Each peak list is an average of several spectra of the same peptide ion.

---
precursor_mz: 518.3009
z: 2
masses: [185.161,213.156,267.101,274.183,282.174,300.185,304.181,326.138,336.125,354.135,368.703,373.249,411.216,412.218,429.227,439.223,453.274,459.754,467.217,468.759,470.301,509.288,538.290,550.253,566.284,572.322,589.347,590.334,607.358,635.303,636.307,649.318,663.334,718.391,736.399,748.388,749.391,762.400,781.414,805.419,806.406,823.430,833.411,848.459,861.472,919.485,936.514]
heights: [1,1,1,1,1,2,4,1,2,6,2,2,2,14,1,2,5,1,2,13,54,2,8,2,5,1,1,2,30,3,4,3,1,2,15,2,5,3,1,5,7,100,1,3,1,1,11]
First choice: VISEHPVVR
Match probability: 0.99
Alternative assignments: none
PTMs: none
Chemical formula: C46H78N14O13
Share of listed intensity explained: 91%
Fragment matches:
a2: 185.161
b2: 213.156
int EH: 267.101
y2: 274.183
b3-18: 282.174
b3: 300.185
y5^2: 304.181
int SEH-18: 336.125
int SEH: 354.135
y6^2: 368.703
y3: 373.249
b4-18: 411.216
y7^2: 412.218
b4: 429.227
y4-17: 453.274
y8-18^2: 459.754
int ISEH: 467.217
y8^2: 468.759
y4: 470.301
precursor-18^2: 509.288
a5: 538.290
b5: 566.284
y5-17: 590.334
y5: 607.358
b6: 663.334
y6-18: 718.391
y6: 736.399
b7: 762.400
y7-18: 805.419
y7-17: 806.406
y7: 823.430
b8: 861.472
y8-17: 919.485
y8: 936.514

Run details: The biological material was derived from Zea mays. Fragmented by CID.